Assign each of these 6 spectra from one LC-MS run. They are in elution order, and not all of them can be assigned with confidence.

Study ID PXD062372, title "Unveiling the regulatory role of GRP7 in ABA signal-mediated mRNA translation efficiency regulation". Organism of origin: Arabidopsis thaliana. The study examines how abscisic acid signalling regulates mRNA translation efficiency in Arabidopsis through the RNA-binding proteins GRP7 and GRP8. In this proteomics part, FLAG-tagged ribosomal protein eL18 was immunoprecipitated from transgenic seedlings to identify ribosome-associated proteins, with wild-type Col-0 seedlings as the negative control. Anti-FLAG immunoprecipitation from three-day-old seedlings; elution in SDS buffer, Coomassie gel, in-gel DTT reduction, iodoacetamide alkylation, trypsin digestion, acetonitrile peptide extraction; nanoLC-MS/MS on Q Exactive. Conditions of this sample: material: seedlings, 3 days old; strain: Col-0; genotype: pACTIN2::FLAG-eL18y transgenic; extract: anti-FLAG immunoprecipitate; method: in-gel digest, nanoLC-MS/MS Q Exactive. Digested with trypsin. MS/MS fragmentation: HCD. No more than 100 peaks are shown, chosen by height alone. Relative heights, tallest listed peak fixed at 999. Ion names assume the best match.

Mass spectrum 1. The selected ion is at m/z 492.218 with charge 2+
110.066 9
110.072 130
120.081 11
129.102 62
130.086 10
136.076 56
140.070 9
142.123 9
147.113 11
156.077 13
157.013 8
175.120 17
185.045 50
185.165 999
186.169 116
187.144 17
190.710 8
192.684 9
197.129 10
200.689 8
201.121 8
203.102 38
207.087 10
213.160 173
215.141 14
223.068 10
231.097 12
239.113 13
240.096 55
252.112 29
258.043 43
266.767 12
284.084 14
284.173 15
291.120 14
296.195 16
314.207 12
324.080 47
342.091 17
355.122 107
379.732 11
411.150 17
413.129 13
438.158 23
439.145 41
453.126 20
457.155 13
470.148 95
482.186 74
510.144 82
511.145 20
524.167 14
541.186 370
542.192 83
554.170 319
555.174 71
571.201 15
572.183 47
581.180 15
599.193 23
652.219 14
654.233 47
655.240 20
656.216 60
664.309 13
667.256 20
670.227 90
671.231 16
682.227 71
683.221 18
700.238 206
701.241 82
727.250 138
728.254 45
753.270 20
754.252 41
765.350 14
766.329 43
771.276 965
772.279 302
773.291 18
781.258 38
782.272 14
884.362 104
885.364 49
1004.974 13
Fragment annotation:
mz,ion
185.165,a2
186.169,a2+i
187.144,IT-CO internal
197.129,IT-H2O internal
203.102,TE-CO internal
213.160,b2
215.141,IT internal
231.097,TE internal
296.195,b3-H2O
314.207,b3
324.080,GED(+21.98) internal
355.122,y3
453.126,EGED(+21.98) internal
541.186,y5
542.192,y5+i
652.219,y6-H2O
670.227,y6
671.231,y6+i
753.270,y7-H2O
754.252,y7-NH3
766.329,b7
771.276,y7
772.279,y7+i
884.362,y8
885.364,y8+i
Best hit: VITEGEDQA, carrying a sodium ion in place of a proton (+21.982 Da) at an undetermined site - 90%

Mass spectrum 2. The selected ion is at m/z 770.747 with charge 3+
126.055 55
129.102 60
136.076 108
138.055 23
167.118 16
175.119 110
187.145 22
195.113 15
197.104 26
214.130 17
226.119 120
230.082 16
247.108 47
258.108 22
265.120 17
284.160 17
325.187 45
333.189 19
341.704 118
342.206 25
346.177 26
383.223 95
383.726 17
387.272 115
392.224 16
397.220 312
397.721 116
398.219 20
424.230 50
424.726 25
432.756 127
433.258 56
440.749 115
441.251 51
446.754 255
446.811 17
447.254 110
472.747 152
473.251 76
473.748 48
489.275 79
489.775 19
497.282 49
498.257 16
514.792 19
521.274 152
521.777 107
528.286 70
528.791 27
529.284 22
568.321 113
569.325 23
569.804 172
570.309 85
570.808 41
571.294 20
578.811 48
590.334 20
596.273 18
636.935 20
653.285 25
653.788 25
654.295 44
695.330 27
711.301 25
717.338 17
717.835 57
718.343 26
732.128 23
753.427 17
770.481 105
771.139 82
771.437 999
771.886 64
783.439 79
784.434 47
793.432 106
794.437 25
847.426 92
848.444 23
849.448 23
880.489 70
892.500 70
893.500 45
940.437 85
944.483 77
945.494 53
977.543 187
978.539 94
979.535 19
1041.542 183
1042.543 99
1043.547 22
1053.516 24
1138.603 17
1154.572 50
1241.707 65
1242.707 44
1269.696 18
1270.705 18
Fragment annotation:
mz,ion
129.102,y1-H2O
136.076,immonium Y
167.118,PP-CO internal
195.113,PP internal
197.104,b2-NH3
214.130,b2
226.119,PQ internal
247.108,YT-H2O internal
258.108,EQ internal
265.120,YT internal
284.160,PK(+58.01) internal
325.187,PQV internal
333.189,b6^2
397.220,b7^2
397.721,b7^2+i
398.219,b7^2+2i
440.749,y8-CH4SO^2
441.251,y8-CH4SO^2+i
446.754,b8^2
447.254,b8^2+i
472.747,y8^2
473.251,y8^2+i
489.275,y9-CH4SO^2
489.775,y9-CH4SO^2+i
497.282,b4
521.274,y9^2
521.777,y9^2+i
528.286,b9^2
528.791,b9^2+i
568.321,b5
569.325,b5+i
569.804,b10-H2O^2
570.309,b10-H2O^2+i
570.808,b10-H2O^2+2i
578.811,b10^2
783.439,y7-CH4SO
793.432,b7
794.437,b7+i
880.489,y8-CH4SO
892.500,b8
893.500,b8+i
944.483,y8
945.494,y8+i
977.543,y9-CH4SO
978.539,y9-CH4SO+i
979.535,y9-CH4SO+2i
1041.542,y9
1042.543,y9+i
1043.547,y9+2i
1138.603,b10-H2O
1241.707,a11
1242.707,a11+i
1269.696,b11
1270.705,b11+i
Best hit: GRPK(+58.01)APQVYTIPPPKEQM(+15.99)AK - 75%

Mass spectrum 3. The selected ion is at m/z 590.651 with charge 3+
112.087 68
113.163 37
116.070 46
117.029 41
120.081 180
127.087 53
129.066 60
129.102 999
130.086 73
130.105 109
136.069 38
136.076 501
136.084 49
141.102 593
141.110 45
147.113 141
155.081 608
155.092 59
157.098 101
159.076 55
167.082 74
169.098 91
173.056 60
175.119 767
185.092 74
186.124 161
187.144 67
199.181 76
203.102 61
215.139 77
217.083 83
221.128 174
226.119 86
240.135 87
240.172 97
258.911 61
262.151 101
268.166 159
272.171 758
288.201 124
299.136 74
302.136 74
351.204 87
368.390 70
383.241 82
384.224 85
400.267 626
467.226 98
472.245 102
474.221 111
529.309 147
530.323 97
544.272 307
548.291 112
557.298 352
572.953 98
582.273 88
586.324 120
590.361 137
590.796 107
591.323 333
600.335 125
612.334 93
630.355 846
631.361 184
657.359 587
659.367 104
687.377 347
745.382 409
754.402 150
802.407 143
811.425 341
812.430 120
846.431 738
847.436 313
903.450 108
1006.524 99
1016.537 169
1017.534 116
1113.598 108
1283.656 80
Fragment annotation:
mz,ion
112.087,immonium R-NH3
127.087,PG-CO internal
129.102,GV-CO internal
130.105,GV-CO internal+i
155.081,PG internal
157.098,GV internal
169.098,b2-NH3
175.119,y1
186.124,b2
187.144,LT-CO internal
215.139,LT internal
217.083,TD internal
268.166,b3-NH3
272.171,y2
383.241,y3-NH3
400.267,y3
474.221,DTEK internal
529.309,y4
544.272,b5
548.291,y10-H2O^2
557.298,y10^2
630.355,y5
631.361,y5+i
657.359,b6
745.382,y6
754.402,b7
811.425,b8
812.430,b8+i
846.431,y7
847.436,y7+i
1016.537,y9
1017.534,y9+i
1113.598,y10
Best hit: KGVSD(+57.02)LPGLTDTEKPR - 70%

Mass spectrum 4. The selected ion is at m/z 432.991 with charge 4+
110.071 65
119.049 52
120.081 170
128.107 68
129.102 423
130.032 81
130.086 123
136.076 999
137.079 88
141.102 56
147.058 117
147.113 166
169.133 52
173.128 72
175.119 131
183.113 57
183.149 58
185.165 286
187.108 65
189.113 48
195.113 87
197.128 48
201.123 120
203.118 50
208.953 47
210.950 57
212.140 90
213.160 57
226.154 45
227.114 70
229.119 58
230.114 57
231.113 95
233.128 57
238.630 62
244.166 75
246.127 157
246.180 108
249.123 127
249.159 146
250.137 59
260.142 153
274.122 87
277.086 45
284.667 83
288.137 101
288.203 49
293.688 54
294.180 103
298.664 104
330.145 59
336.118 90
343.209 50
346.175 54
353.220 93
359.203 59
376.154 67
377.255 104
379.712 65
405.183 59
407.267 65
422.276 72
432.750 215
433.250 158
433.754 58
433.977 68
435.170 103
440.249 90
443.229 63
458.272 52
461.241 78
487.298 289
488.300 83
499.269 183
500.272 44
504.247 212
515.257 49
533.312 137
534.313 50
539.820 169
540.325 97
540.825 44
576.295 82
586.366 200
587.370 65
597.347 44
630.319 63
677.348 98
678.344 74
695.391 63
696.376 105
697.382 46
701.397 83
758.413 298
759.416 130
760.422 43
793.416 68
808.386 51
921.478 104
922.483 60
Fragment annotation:
mz,ion
129.102,y1-H2O
130.086,y1-NH3
136.076,immonium Y
137.079,immonium Y+i
147.113,y1
226.154,y2-H2O
244.166,y2
250.137,b4^2
293.688,y5^2
294.180,PPV internal
298.664,b5^2
336.118,YGD internal
343.209,VSR internal
379.712,y7^2
407.267,PPVI internal
461.241,y8^2
487.298,y4
488.300,y4+i
499.269,b4
500.272,b4+i
586.366,y5
587.370,y5+i
695.391,b6
701.397,y6
758.413,y7
759.416,y7+i
760.422,y7+2i
921.478,y8
922.483,y8+i
Best hit: C(+57.02)VK(+14.02)PPVIYGDVSRPK - 75%

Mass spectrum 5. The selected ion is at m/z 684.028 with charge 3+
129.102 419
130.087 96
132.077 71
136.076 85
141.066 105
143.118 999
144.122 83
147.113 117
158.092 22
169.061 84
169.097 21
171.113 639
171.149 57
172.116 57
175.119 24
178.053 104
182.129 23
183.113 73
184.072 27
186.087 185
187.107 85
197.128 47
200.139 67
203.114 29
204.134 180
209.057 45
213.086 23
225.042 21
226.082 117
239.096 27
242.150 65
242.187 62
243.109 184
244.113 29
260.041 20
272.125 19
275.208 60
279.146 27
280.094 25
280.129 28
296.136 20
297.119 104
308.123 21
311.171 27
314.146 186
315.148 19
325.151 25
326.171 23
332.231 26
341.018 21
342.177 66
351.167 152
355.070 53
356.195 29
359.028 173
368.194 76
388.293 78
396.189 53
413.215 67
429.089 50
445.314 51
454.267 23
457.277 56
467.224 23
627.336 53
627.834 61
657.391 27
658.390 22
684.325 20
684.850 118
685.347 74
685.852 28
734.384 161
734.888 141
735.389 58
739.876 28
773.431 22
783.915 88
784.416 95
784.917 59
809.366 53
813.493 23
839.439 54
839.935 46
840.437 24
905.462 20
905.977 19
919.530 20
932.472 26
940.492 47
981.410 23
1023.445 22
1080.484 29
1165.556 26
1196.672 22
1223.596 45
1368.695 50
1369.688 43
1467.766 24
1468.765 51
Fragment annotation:
mz,ion
129.102,y1-H2O
130.087,y1-NH3
136.076,immonium Y
143.118,a2
144.122,a2+i
147.113,y1
171.113,b2
172.116,b2+i
242.150,b3
275.208,y2
314.146,ANQ internal
315.148,ANQ internal+i
342.177,NQV internal
356.195,b4
388.293,y3
413.215,VANQ internal
467.224,b5-NH3
627.336,y9^2
627.834,y9^2+i
657.391,y5
658.390,y5+i
734.384,y11^2
734.888,y11^2+i
735.389,y11^2+2i
783.915,y12^2
784.416,y12^2+i
784.917,y12^2+2i
813.493,y6
839.439,y13-NH3^2
839.935,y13-NH3^2+i
840.437,y13-NH3^2+2i
940.492,y15^2
1368.695,y10
1369.688,y10+i
1467.766,y11
Best hit: AVANQVVDNYYRPD(+57.02)LKK - 60%; else AVANQVVDNYYRPDLK(+57.02)K - 10%

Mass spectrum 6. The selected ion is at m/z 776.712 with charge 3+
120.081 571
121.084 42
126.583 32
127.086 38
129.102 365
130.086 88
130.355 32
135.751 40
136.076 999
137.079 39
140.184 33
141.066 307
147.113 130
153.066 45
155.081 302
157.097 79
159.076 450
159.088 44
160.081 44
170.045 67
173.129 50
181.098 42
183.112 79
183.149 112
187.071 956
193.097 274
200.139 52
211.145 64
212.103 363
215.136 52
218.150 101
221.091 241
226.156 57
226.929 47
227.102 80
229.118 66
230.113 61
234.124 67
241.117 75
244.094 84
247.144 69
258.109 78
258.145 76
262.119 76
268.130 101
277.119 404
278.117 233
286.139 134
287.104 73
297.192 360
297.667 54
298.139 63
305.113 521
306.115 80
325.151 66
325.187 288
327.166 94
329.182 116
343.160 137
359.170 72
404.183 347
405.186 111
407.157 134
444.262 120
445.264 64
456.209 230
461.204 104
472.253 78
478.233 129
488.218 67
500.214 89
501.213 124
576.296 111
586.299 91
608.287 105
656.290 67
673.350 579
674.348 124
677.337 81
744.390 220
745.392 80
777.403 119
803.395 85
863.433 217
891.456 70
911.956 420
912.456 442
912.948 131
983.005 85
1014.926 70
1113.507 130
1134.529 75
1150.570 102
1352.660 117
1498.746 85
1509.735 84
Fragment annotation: none
Best hit: no reliable match